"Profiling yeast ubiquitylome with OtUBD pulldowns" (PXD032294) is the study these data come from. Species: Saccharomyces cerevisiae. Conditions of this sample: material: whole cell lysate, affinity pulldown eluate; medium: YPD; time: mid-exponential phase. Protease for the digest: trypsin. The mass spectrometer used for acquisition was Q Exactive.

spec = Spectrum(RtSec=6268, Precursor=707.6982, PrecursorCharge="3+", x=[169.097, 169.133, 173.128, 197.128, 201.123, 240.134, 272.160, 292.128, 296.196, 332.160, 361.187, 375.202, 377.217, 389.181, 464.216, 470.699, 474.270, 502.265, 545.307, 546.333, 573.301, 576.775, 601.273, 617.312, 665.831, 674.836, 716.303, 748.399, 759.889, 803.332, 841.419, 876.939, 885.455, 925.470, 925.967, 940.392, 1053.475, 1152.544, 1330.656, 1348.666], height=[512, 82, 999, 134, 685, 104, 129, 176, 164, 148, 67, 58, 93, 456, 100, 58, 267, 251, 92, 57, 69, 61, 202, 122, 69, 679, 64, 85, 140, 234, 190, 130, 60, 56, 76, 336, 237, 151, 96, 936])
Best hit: unidentified
Measured neutral mass: 2120.073 Da